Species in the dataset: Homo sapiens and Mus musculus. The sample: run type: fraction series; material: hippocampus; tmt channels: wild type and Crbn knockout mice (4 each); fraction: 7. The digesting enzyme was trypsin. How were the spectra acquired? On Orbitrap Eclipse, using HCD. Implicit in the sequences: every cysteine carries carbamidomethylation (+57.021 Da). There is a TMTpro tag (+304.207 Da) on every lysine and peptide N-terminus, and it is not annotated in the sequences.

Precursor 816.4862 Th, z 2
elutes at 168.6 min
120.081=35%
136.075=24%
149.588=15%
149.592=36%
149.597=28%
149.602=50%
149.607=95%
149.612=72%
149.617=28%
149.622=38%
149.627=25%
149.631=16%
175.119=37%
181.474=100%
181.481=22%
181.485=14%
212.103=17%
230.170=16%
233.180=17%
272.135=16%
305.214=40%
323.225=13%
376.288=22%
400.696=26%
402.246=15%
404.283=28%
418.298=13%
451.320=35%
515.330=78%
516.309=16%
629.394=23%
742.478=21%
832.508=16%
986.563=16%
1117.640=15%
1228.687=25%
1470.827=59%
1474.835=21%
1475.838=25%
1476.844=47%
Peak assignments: 515.330 -> y4 | 305.214 -> whole tag | 175.119 -> y1 | 404.283 -> b1 | 1228.687 -> y11 | 376.288 -> a1 | 986.563 -> y9 | 832.508 -> b5 | 272.135 -> y2-NH3 | 402.246 -> y3 | 1117.640 -> b8
Peptide candidates:
* VLESVVADLLNR [99%]
Modified residues: only the fixed ones; Elemental formula: C66[13C]7H127N17[15N]2O22; Monoisotopic mass: 1630.9579 Da; Share of listed intensity explained: 25%; Cleavages seen: 6 of 11